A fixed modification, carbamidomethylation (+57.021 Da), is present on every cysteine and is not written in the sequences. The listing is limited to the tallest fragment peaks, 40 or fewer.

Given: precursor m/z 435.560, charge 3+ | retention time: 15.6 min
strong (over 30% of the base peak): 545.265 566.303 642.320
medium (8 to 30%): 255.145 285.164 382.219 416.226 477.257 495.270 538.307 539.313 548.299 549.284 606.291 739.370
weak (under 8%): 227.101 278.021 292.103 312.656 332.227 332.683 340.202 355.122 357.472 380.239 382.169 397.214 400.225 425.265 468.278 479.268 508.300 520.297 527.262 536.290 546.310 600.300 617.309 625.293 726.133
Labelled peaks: 642.320 (y6), 566.303 (b6), 545.265 (y5), 416.226 (y4), 538.307 (a6), 739.370 (y7), 382.219 (b4), 548.299 (b6-H2O), 549.284 (b6-NH3), 285.164 (b3), 255.145 (y2-NH3), 527.262 (y5-H2O), 625.293 (y6-NH3), 617.309 (y12++), 227.101 (int(PE)), 312.656 (y6-H2O++), 479.268 (b5)
Peptide matches:
1. AGRPPSPPESGPR, 0.99
PTMs: none | Elemental formula: C55H89N19O18 | Backbone bonds with an ion: 8 of 12 | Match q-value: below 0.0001 | Observed mass: 1303.658 Da

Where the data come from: Sample organism: Caulobacter vibrioides NA1000. Sample conditions: strain: NA1000; material: whole cells. The proteins were cleaved with trypsin. The data come from timsTOF Pro.